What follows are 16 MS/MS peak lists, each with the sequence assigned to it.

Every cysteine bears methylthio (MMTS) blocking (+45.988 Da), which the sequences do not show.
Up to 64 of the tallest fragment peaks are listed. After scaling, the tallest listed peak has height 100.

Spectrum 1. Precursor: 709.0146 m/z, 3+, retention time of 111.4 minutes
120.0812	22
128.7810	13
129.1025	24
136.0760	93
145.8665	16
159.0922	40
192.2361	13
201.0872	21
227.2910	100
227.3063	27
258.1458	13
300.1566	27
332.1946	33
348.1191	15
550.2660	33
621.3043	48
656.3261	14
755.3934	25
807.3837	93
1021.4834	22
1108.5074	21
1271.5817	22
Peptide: EAVIGADVVYSDVWASMGQK
Chance of being right: 0.99
Modified residues: none | Order not fixed by the main ion series: E1-A2, I4-D7, D12-V13, S16-M17, G18-K20
Peak assignments: y(3) at 332.1946, y(5) at 550.2660, y(6) at 621.3043, y(7) at 807.3837, y(9) at 1021.4834, y(10) at 1108.5074, y(11) at 1271.5817, b(2) at 201.0872, b(3) at 300.1566, b(7) at 656.3261, b(8) at 755.3934, y(1)-H2O at 129.1025, y(2)-NH3 at 258.1458, Y immonium at 136.0760, W immonium at 159.0922

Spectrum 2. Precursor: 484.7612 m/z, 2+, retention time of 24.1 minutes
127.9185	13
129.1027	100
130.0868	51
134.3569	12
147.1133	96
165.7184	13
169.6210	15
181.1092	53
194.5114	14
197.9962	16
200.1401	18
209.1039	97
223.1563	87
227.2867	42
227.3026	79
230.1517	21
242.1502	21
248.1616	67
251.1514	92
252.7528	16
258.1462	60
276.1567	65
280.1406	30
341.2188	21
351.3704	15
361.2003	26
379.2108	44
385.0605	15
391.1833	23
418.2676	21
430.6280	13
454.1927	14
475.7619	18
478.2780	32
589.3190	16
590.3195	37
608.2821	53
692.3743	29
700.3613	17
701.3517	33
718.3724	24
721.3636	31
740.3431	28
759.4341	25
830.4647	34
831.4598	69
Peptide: HLQGDGITK
Chance of being right: 0.99
Modified residues: none | Order not fixed by the main ion series: G4-D5
Peak assignments: y(1) at 147.1133, y(2) at 248.1616, y(4) at 418.2676, y(6) at 590.3195, y(7) at 718.3724, y(8) at 831.4598, b(2) at 251.1514, b(3) at 379.2108, b(6) at 608.2821, b(7) at 721.3636, y(1)-H2O at 129.1027, y(1)-NH3 at 130.0868, y(2)-H2O at 230.1517, y(5)-H2O^2+ at 258.1462, y(7)-H2O at 700.3613, y(7)-NH3 at 701.3517, b(3)-H2O at 361.2003, a(2) at 223.1563, precursor-H2O^2+ at 475.7619, internal LQ at 242.1502

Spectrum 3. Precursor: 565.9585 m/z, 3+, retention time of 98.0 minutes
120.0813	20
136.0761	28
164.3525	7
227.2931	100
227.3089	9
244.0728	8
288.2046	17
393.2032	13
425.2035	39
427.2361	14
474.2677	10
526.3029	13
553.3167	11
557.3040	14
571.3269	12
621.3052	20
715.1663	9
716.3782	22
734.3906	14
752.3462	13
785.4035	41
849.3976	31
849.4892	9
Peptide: QPVFVYIPMM[+15.9949]GELR
Chance of being right: 0.95
Modified residues: oxidation on M10 | Order not fixed by the main ion series: Q1-V5, G11-E12, L13-R14
Peak assignments: y(2) at 288.2046, y(4) at 474.2677, y(5) at 621.3052, y(6) at 752.3462, y(7) at 849.3976, y(7)^2+ at 425.2035, b(5) at 571.3269, b(6) at 734.3906, y(5)-CH4SO at 557.3040, y(7)-CH4SO at 785.4035, y(7)-CH4SO^2+ at 393.2032, b(5)-H2O at 553.3167, b(6)-H2O at 716.3782, F immonium at 120.0813, Y immonium at 136.0761

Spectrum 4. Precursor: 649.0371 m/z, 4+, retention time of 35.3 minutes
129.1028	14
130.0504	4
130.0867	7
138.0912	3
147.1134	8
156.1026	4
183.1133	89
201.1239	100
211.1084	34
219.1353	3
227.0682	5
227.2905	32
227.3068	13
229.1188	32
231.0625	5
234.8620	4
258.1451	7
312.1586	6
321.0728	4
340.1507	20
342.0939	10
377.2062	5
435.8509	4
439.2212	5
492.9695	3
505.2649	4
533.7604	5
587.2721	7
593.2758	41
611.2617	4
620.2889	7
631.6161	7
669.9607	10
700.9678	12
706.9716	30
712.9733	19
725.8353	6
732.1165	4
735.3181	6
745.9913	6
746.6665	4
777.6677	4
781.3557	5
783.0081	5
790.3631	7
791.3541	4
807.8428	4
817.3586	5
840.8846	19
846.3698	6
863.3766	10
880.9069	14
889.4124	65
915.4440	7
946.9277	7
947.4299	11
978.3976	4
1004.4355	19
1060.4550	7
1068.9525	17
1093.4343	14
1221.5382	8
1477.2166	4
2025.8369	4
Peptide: EVEVEDDPTETKKDDQDDQTEK
Chance of being right: 0.99
Modified residues: none | Order not fixed by the main ion series: E1-V2, T11-K12, T20-E21
Peak assignments: y(1) at 147.1134, y(3) at 377.2062, y(4) at 505.2649, y(5) at 620.2889, y(6) at 735.3181, y(7) at 863.3766, y(8) at 978.3976, y(9) at 1093.4343, y(10) at 1221.5382, y(10)^2+ at 611.2617, y(12)^2+ at 725.8353, y(13)^2+ at 790.3631, y(14)^2+ at 840.8846, y(15)^2+ at 889.4124, y(15)^3+ at 593.2758, y(16)^2+ at 946.9277, y(16)^3+ at 631.6161, y(17)^2+ at 1004.4355, y(17)^3+ at 669.9607, y(18)^2+ at 1068.9525, y(18)^3+ at 712.9733, y(19)^3+ at 745.9913, b(2) at 229.1188, y(1)-H2O at 129.1028, y(1)-NH3 at 130.0867, y(2)-H2O at 258.1451, y(13)-H2O^2+ at 781.3557, y(15)-NH3^2+ at 880.9069, y(18)-NH3^2+ at 1060.4550, b(2)-H2O at 211.1084, b(3)-H2O at 340.1507, b(4)-H2O at 439.2212, a(2) at 201.1239, internal DD at 231.0625, y(16)^2+ isotope at 947.4299

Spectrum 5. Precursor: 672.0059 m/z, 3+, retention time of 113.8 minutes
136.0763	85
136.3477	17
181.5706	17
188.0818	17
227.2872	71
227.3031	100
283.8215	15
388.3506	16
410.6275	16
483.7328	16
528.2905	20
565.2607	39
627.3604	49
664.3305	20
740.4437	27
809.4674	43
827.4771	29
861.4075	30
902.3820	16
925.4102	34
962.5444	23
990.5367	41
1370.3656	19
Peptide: RIGSNVLSYVNM[+15.9949]VCAGLR
Chance of being right: 0.90
Modified residues: oxidation on M12 | Order not fixed by the main ion series: R1-N5, N11-M12, C14-R18
Peak assignments: y(5) at 565.2607, y(6) at 664.3305, y(8) at 925.4102, b(5) at 528.2905, b(6) at 627.3604, b(7) at 740.4437, b(8) at 827.4771, b(9) at 990.5367, y(8)-CH4SO at 861.4075, b(8)-H2O at 809.4674, a(9) at 962.5444, Y immonium at 136.0763

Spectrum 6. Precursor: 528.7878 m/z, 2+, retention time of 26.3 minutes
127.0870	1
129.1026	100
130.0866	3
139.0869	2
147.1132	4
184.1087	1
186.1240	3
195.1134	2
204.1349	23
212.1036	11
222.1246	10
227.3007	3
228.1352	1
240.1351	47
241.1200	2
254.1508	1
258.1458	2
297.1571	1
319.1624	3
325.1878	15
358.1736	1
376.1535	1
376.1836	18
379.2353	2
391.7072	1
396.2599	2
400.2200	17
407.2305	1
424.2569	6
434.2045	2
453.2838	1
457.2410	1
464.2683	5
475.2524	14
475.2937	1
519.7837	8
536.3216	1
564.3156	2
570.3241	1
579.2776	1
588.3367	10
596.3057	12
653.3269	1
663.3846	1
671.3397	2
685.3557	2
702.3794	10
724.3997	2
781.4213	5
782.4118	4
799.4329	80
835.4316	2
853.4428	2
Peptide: EKPNLVGDGK
Chance of being right: 0.99
Modified residues: none | Order not fixed by the main ion series: none
Peak assignments: y(1) at 147.1132, y(2) at 204.1349, y(3) at 319.1624, y(4) at 376.1836, y(5) at 475.2524, y(6) at 588.3367, y(7) at 702.3794, y(8) at 799.4329, y(8)^2+ at 400.2200, y(9)^2+ at 464.2683, b(2) at 258.1458, b(8) at 853.4428, y(1)-H2O at 129.1026, y(1)-NH3 at 130.0866, y(2)-H2O at 186.1240, y(4)-H2O at 358.1736, y(5)-H2O at 457.2410, y(6)-H2O at 570.3241, y(7)-NH3 at 685.3557, y(8)-H2O at 781.4213, y(8)-NH3 at 782.4118, y(8)-NH3^2+ at 391.7072, b(2)-H2O at 240.1351, b(2)-NH3 at 241.1200, b(5)-H2O at 564.3156, b(6)-H2O at 663.3846, b(8)-H2O at 835.4316, precursor-H2O^2+ at 519.7837, internal PN-CO at 184.1087, internal PN at 212.1036, internal NL at 228.1352, internal PNL at 325.1878, internal PNLV at 424.2569, internal KPNL at 453.2838, internal PNLVGD at 596.3057

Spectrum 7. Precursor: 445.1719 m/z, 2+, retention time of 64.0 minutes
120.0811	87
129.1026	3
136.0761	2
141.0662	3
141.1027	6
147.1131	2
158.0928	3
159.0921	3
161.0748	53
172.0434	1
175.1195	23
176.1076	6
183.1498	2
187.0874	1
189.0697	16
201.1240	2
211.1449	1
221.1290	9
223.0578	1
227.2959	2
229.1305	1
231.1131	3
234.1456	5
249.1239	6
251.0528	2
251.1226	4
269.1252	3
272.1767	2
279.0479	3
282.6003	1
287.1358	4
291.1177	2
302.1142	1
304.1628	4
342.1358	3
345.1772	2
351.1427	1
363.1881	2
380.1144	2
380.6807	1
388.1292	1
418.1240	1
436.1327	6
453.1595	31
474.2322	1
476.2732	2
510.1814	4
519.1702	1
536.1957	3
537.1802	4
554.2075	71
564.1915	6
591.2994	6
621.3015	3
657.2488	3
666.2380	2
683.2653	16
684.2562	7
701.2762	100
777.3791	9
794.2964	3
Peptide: GMFTCER
Chance of being right: 0.99
Modified residues: only the fixed ones | Order not fixed by the main ion series: G1-M2
Peak assignments: y(1) at 175.1195, y(2) at 304.1628, y(3) at 453.1595, y(4) at 554.2075, y(5) at 701.2762, y(5)^2+ at 351.1427, b(2) at 189.0697, y(1)-NH3 at 158.0928, y(2)-NH3 at 287.1358, y(3)-NH3 at 436.1327, y(4)-H2O at 536.1957, y(4)-NH3 at 537.1802, y(5)-H2O at 683.2653, y(5)-NH3 at 684.2562, y(5)-H2O^2+ at 342.1358, a(2) at 161.0748, internal FT-CO at 221.1290, internal TC-CO at 223.0578, internal FT-H2O at 231.1131, internal FT at 249.1239, internal TC at 251.0528, internal CE at 279.0479, F immonium at 120.0811

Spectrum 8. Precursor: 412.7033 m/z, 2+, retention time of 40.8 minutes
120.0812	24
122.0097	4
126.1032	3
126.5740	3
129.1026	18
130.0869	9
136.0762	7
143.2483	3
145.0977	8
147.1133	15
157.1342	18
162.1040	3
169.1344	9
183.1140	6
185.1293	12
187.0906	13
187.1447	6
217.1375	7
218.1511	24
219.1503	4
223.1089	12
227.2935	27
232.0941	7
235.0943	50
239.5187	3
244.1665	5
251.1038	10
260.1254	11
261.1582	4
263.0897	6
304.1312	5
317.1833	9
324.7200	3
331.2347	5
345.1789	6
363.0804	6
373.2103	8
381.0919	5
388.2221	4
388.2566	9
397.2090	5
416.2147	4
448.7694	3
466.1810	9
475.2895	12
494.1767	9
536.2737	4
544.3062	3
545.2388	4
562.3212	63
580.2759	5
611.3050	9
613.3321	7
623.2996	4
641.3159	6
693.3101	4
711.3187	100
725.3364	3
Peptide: ICSSGLAK
Chance of being right: 0.99
Modified residues: only the fixed ones | Order not fixed by the main ion series: none
Peak assignments: y(1) at 147.1133, y(2) at 218.1511, y(3) at 331.2347, y(4) at 388.2566, y(5) at 475.2895, y(6) at 562.3212, y(7) at 711.3187, b(2) at 263.0897, b(5) at 494.1767, y(1)-H2O at 129.1026, y(1)-NH3 at 130.0869, y(6)-H2O at 544.3062, y(7)-H2O at 693.3101, a(2) at 235.0943, a(5) at 466.1810, internal LA-CO at 157.1342, internal LA at 185.1293, internal SSG at 232.0941, internal SSGL at 345.1789, internal CSSG at 381.0919

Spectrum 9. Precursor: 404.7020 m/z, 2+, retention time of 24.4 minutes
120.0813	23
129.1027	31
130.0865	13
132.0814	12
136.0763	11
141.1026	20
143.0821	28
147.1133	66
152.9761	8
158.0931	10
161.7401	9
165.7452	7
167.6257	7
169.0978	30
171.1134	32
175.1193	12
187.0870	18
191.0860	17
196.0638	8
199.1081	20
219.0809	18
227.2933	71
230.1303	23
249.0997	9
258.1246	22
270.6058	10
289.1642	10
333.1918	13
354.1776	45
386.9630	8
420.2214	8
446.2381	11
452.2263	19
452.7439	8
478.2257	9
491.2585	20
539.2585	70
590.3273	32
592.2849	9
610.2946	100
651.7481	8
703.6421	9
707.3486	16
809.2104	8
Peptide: TPASYGGR
Chance of being right: 0.99
Modified residues: none | Order not fixed by the main ion series: none
Peak assignments: y(1) at 175.1193, y(3) at 289.1642, y(4) at 452.2263, y(5) at 539.2585, y(6) at 610.2946, y(7) at 707.3486, y(7)^2+ at 354.1776, b(2) at 199.1081, y(1)-NH3 at 158.0931, y(6)-H2O at 592.2849, a(2) at 171.1134, Y immonium at 136.0763

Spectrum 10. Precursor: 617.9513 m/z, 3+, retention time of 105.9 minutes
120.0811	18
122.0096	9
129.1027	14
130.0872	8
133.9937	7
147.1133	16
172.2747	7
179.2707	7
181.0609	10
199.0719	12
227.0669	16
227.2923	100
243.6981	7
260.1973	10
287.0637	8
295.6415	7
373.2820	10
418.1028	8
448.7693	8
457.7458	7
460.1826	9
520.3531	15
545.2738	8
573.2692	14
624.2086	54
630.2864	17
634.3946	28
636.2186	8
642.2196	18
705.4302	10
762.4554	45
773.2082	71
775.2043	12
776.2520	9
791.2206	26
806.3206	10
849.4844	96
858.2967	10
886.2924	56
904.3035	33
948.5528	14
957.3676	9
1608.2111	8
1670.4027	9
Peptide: EDEMHCLVSGANFLLK
Chance of being right: 0.99
Modified residues: only the fixed ones | Order not fixed by the main ion series: E1-H5
Peak assignments: y(1) at 147.1133, y(2) at 260.1973, y(3) at 373.2820, y(4) at 520.3531, y(5) at 634.3946, y(6) at 705.4302, y(7) at 762.4554, y(8) at 849.4844, y(9) at 948.5528, b(5) at 642.2196, b(6) at 791.2206, b(7) at 904.3035, y(1)-H2O at 129.1027, y(1)-NH3 at 130.0872, b(2)-H2O at 227.0669, b(5)-H2O at 624.2086, b(6)-H2O at 773.2082, b(7)-H2O at 886.2924, internal HC at 287.0637, internal MHC at 418.1028, F immonium at 120.0811

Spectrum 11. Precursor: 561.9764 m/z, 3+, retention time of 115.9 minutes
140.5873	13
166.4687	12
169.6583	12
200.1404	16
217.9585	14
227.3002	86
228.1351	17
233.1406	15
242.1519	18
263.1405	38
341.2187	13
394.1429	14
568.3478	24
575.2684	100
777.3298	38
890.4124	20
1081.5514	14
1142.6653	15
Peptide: NLLQVLLISDPDTDK
Chance of being right: 0.90
Modified residues: none | Order not fixed by the main ion series: N1-L2, Q4-V5, S9-D10, P11-K15
Peak assignments: y(5) at 575.2684, y(7) at 777.3298, y(8) at 890.4124, b(2) at 228.1351, b(3) at 341.2187, b(5) at 568.3478, a(2) at 200.1404, internal LQ at 242.1519

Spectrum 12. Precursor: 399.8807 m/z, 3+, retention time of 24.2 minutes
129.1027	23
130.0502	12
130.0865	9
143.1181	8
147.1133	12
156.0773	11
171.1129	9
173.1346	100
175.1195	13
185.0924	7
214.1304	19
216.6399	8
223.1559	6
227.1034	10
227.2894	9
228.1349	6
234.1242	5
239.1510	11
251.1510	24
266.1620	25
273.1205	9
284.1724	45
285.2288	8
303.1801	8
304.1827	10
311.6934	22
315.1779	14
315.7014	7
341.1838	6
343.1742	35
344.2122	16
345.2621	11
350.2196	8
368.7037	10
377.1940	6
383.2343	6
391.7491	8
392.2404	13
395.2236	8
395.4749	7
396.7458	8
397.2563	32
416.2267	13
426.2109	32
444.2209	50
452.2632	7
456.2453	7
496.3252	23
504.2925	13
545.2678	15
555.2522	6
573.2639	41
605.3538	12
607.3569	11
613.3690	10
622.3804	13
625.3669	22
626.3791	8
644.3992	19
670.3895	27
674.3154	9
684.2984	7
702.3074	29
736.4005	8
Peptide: RGETEEVLHK
Chance of being right: 0.99
Modified residues: none | Order not fixed by the main ion series: R1-G2
Peak assignments: y(1) at 147.1133, y(2) at 284.1724, y(3) at 397.2563, y(4) at 496.3252, y(5) at 625.3669, b(2) at 214.1304, b(3) at 343.1742, b(4) at 444.2209, b(5) at 573.2639, b(6) at 702.3074, y(1)-H2O at 129.1027, y(1)-NH3 at 130.0865, y(2)-H2O at 266.1620, y(5)-H2O at 607.3569, y(5)-H2O^2+ at 304.1827, y(6)-H2O at 736.4005, y(6)-H2O^2+ at 368.7037, b(4)-H2O at 426.2109, b(5)-H2O at 555.2522, b(6)-H2O at 684.2984, a(3) at 315.1779, a(4) at 416.2267, a(5) at 545.2678, a(6) at 674.3154, internal LH-CO at 223.1559, internal LH at 251.1510, internal VLH at 350.2196

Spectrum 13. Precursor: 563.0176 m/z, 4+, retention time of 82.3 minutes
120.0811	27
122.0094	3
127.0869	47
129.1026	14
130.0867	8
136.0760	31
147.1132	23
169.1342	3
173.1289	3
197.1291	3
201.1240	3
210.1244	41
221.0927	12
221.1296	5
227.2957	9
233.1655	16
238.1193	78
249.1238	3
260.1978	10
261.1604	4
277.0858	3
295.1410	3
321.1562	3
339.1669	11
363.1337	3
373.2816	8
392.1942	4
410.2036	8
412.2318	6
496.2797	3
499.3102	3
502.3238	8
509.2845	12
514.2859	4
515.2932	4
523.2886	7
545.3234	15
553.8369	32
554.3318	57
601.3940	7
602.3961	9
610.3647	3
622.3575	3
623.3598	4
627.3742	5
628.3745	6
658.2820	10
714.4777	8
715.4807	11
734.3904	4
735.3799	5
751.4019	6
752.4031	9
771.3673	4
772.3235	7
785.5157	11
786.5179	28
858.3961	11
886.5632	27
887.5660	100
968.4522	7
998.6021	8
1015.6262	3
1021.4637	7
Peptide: LFTFEGHEAPVYSICPHQK
Chance of being right: 0.90
Modified residues: only the fixed ones | Order not fixed by the main ion series: L1-F2, T3-V11, C15-P16, H17-Q18
Peak assignments: y(1) at 147.1132, y(3) at 412.2318, y(5) at 658.2820, y(6) at 771.3673, y(7) at 858.3961, y(8) at 1021.4637, b(2) at 261.1604, y(1)-H2O at 129.1026, y(1)-NH3 at 130.0867, a(2) at 233.1655, F immonium at 120.0811, Y immonium at 136.0760

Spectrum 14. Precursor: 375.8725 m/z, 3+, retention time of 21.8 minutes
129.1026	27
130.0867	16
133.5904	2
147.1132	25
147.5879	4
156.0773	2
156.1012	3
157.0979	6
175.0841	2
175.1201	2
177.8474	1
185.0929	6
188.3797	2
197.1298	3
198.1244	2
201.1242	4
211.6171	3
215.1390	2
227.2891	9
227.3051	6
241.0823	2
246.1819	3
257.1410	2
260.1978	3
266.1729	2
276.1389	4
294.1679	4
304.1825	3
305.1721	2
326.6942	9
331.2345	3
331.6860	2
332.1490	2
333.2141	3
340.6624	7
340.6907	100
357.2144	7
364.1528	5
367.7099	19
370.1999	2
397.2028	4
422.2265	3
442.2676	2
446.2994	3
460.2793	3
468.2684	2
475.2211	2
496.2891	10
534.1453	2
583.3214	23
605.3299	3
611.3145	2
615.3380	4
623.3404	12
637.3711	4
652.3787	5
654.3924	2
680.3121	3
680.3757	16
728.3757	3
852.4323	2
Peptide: RHQEELSVK
Chance of being right: 0.99
Modified residues: none | Order not fixed by the main ion series: R1-H2
Peak assignments: y(1) at 147.1132, y(2) at 246.1819, y(3) at 333.2141, y(4) at 446.2994, b(2) at 294.1679, b(2)^2+ at 147.5879, b(3) at 422.2265, b(3)^2+ at 211.6171, b(4)^2+ at 276.1389, b(5) at 680.3121, b(5)^2+ at 340.6624, b(6)^2+ at 397.2028, y(1)-H2O at 129.1026, y(1)-NH3 at 130.0867, y(4)-NH3^2+ at 215.1390, b(5)-NH3^2+ at 332.1490, a(2) at 266.1729, precursor-NH3^3+ at 370.1999

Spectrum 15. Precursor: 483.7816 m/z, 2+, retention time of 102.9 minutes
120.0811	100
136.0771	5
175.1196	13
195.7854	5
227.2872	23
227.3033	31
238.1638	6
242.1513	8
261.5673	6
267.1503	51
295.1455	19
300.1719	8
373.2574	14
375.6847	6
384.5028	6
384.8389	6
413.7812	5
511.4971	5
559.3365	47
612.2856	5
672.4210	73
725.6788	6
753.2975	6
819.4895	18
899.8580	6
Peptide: FFLWVVR
Chance of being right: 0.99
Modified residues: none | Order not fixed by the main ion series: none
Peak assignments: y(1) at 175.1196, y(3) at 373.2574, y(4) at 559.3365, y(5) at 672.4210, y(6) at 819.4895, b(2) at 295.1455, a(2) at 267.1503, internal LW at 300.1719, F immonium at 120.0811

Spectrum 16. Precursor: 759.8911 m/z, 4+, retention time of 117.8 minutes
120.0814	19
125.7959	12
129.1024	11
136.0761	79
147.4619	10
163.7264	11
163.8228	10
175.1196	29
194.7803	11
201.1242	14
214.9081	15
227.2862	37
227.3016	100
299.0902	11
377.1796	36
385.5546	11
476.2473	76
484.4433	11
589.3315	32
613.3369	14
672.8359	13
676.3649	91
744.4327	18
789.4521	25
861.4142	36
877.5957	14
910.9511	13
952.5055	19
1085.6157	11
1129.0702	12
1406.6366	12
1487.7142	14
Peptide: APITTFIVEPFVPHDQEYYLSIVSDR
Chance of being right: 0.90
Modified residues: none | Order not fixed by the main ion series: A1-I7, V8-F11, P13-H14, D15-Y18, S24-D25
Peak assignments: y(1) at 175.1196, y(3) at 377.1796, y(4) at 476.2473, y(5) at 589.3315, y(6) at 676.3649, y(7) at 789.4521, y(8) at 952.5055, y(12) at 1487.7142, y(14)^2+ at 861.4142, y(15)^2+ at 910.9511, b(7) at 744.4327, b(6)-H2O at 613.3369, internal LS at 201.1242, F immonium at 120.0814, Y immonium at 136.0761

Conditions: The sample comes from Arabidopsis thaliana. Sample conditions: strain: Col-0; material: seedlings, 7-day-old; extract: streptavidin pull-down of biotinylated proteins, on-bead trypsin digest. The protease here was trypsin. The instrument was Orbitrap Exploris 480, and the fragmentation method was HCD.